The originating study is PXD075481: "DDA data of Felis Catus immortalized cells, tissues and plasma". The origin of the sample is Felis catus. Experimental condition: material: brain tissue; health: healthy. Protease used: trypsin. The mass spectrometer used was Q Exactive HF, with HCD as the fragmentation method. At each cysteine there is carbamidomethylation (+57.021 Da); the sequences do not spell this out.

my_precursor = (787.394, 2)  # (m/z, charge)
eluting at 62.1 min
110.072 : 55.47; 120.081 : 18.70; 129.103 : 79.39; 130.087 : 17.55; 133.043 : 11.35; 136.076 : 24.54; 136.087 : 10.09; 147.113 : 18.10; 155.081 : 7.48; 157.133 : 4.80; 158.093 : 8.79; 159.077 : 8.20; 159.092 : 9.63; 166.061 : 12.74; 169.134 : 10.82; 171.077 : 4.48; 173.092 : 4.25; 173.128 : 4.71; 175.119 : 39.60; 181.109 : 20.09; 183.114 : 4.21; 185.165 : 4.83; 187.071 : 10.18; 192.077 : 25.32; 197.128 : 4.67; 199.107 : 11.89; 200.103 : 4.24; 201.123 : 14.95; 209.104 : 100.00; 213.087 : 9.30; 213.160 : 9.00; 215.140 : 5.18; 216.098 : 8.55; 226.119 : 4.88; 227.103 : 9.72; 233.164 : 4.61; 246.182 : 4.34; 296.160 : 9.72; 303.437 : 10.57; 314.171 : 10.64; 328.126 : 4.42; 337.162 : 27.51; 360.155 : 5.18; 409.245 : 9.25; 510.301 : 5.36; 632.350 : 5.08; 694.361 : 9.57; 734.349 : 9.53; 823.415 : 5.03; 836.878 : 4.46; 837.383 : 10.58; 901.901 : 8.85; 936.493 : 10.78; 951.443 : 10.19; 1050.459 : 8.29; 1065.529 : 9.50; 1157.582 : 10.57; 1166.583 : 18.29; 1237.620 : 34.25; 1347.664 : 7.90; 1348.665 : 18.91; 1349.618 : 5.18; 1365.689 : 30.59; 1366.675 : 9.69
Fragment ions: 175.119 (y(1) +R) | 694.361 (y(5)) | 823.415 (y(6) +E) | 936.493 (y(7) +I) | 1065.529 (y(8) +E) | 1166.583 (y(9) +T) | 1237.620 (y(10) +A) | 1365.689 (y(11) +Q) | 209.104 (b(2) +AH) | 337.162 (b(3) +Q) | 158.093 (y(1)-NH3) | 1347.664 (y(11)-H2O) | 1348.665 (y(11)-NH3) | 734.349 (b(7)-NH3) | 181.109 (a(2)) | 155.081 (internal-AT-H2O) | 173.092 (internal-AT) | 200.103 (internal-QA) | 110.072 (immonium H) | 136.076 (immonium Y) | 159.092 (immonium W)
Proposed peptides:
#1 AHQATEIEWLGYR, 0.99
Theoretical neutral mass: 1572.7685 Da
Intensity explained: 50%
Backbone bonds with an ion: 8 of 12
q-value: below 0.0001
Protein: Ermin (CYTIP, A0ABI7Y5G6)
Measured neutral mass: 1572.773 Da